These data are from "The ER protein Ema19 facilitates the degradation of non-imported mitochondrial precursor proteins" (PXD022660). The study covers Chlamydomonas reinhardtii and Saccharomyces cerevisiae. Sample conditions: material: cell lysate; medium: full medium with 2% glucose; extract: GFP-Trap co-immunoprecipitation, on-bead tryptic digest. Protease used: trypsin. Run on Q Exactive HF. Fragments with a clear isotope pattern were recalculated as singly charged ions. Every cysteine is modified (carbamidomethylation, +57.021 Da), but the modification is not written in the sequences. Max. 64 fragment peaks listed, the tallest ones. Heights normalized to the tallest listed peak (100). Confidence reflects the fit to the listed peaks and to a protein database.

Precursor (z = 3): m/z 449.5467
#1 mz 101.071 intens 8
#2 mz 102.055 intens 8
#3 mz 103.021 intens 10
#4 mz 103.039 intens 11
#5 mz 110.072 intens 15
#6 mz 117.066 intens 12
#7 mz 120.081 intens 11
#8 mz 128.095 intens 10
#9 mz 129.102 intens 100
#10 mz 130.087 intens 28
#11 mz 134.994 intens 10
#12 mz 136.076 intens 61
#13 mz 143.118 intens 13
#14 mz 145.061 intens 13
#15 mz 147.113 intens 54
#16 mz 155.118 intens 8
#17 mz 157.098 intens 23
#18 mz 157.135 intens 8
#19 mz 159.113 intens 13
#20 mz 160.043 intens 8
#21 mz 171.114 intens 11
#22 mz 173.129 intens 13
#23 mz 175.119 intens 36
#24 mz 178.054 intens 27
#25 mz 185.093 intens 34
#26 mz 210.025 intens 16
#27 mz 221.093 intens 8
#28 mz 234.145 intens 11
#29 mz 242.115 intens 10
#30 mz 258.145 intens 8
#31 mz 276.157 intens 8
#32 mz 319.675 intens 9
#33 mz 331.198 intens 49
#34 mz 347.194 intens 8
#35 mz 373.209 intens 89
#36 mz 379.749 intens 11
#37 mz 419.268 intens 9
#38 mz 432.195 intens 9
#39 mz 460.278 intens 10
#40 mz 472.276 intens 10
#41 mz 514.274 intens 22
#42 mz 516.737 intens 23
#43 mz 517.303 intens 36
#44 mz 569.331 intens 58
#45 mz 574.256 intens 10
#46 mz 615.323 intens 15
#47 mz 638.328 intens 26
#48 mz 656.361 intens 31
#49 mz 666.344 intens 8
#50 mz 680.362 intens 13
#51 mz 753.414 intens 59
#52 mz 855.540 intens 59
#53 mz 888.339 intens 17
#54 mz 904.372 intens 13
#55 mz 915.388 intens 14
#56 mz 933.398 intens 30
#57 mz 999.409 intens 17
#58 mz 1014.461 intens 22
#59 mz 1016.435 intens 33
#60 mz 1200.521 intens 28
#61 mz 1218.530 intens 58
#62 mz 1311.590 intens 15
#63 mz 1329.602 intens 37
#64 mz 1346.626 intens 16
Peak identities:
| m/z | ion |
|---|---|
| 147.113 | y1 |
| 234.145 | y2 |
| 331.198 | y3 |
| 933.398 | y9 |
| 516.737 | y10²⁺ |
| 574.256 | y11²⁺ |
| 1218.530 | y12 |
| 1016.435 | b10 |
| 1200.521 | b12 |
| 129.102 | y1-H2O |
| 130.087 | y1-NH3 |
| 157.098 | y3-H2O²⁺ |
| 915.388 | y9-H2O |
| 1014.461 | y10-H2O |
| 999.409 | b10-NH3 |
| 1346.626 | p |
Hits:
1) KADVPPPSADPSK and a calcium ion in place of two protons (+37.947 Da), position not fixed by the fragments (90%)
Organism: Saccharomyces cerevisiae
Precursor neutral mass: 1345.618 Da